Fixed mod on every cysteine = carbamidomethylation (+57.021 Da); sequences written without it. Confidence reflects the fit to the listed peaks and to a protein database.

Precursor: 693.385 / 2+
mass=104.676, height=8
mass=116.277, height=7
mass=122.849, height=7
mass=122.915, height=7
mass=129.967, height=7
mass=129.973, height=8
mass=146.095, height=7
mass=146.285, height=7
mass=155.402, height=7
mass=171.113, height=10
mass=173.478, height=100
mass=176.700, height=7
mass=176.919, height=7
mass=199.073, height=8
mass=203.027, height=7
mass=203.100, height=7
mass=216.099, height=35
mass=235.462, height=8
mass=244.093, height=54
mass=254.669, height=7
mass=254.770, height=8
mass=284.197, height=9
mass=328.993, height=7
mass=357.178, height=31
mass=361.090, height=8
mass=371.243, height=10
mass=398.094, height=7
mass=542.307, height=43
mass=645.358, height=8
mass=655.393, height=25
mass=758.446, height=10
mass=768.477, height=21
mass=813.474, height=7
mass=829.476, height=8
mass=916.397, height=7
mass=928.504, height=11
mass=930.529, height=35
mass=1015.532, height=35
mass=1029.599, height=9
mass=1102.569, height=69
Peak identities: b2 171.113 | b3 284.197 | y3 371.243 | y5 542.307 | y6 655.393 | y7 768.477 | y8 928.504 | b10 1015.532 | y10 1102.569
Best candidate: IGISSCLLGNPVR
Confidence: confident
PTMs: only the fixed ones
Share of listed intensity explained: 34%
Backbone bonds with an ion: 7 of 12
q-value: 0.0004
Protein's organism: Nitratidesulfovibrio vulgaris
Observed mass: 1384.755 Da

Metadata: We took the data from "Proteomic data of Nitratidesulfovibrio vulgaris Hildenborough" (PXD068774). The biological material was derived from Nitratidesulfovibrio vulgaris str. Hildenborough. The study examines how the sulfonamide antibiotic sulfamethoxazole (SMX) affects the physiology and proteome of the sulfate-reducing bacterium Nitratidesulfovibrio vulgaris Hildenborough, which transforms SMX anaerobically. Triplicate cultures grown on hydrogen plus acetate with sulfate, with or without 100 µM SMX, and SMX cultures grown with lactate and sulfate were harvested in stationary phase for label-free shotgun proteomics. Sample conditions: strain: Hildenborough DSM 644; material: whole cell pellet; treatment: no sulfamethoxazole; dose: 0 µM; medium: hydrogen, acetate, sulfate; time: day 31, late stationary phase; extract: tryptic digest of crude extract. Protease used: trypsin. MS2 spectra: HCD, acquired on Orbitrap Fusion.